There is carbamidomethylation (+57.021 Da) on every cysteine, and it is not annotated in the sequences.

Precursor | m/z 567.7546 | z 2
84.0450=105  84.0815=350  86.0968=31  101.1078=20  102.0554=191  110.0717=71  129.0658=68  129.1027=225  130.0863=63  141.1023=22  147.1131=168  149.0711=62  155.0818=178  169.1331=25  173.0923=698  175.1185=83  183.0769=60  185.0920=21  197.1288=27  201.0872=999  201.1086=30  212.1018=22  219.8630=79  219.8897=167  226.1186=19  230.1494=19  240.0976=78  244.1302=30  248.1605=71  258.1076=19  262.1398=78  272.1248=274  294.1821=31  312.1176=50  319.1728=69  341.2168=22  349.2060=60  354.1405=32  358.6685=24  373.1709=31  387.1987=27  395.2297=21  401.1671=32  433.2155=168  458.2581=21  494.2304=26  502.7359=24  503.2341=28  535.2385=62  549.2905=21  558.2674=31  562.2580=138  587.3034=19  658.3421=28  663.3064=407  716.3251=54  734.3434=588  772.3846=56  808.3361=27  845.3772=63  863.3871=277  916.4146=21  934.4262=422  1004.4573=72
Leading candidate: AEAEATENGSR
Assignment confidence: firm
Molecular formula: C43H71N15O21; Monoisotopic mass: 1133.4949 Da; Mass error: -0.2 ppm; Share of listed intensity explained: 64%; Backbone bonds with an ion: 8 of 10; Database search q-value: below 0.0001; Source protein: Pericardine (prc, Q9U617); Location: 65-75; Species: Drosophila melanogaster; Precursor neutral mass: 1133.495 Da; Order not fixed by the main ion series: A1-E2, G9-S10
Labelled peaks: immonium E-18 at 84.0450 | immonium E at 102.0554 | a2 at 173.0923 | y1 at 175.1185 | b2-18 at 183.0769 | b2 at 201.0872 | a3 at 244.1302 | b3 at 272.1248 | y3 at 319.1728 | y7-18^2 at 358.6685 | a4 at 373.1709 | b4 at 401.1671 | y4 at 433.2155 | y5 at 562.2580 | y6 at 663.3064 | y7 at 734.3434 | y8-18 at 845.3772 | y8 at 863.3871 | y9-18 at 916.4146 | y9 at 934.4262

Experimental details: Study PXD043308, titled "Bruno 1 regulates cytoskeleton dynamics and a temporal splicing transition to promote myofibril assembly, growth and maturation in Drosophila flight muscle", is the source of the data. Material from Drosophila melanogaster was analysed. Experimental condition: material: flight muscle. Peptides were produced with trypsin as the protease. Tandem mass spectra were obtained on Q Exactive HF by means of HCD fragmentation.